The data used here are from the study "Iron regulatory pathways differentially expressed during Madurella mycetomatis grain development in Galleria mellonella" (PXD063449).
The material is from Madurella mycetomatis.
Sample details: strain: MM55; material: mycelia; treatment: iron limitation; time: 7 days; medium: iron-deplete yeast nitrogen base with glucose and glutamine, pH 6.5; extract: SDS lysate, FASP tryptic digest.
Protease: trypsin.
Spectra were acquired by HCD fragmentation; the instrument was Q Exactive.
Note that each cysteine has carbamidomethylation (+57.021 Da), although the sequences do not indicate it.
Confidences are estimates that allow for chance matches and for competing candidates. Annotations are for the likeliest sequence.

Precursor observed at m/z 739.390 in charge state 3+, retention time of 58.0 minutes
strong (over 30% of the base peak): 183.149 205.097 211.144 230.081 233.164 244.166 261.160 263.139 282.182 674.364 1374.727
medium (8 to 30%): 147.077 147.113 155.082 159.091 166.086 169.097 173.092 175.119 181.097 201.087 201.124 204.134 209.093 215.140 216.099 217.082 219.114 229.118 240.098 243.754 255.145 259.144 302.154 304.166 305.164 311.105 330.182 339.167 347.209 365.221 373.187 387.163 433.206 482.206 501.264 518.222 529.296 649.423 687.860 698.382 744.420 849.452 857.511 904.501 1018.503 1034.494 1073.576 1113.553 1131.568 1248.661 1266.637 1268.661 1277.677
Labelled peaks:
ion	m/z
y1	147.11
b2	205.10
y2	244.17
PIA internal	282.18
b3	304.17
APGF internal	373.19
b4	433.21
PGFSE internal	518.22
y5	529.30
y13++	687.86
y7	744.42
y8	857.51
y10	1073.58
y12	1277.68
y13	1374.73
Proposed sequence: FGVEQPIAPGFSEISKGDLPK
Probability: 99%
Matched intensity: 26%
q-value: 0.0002
Source protein: 60S ribosomal protein L13 (MMYC01_210216, A0A175VQB2)
Measured neutral mass: 2215.148 Da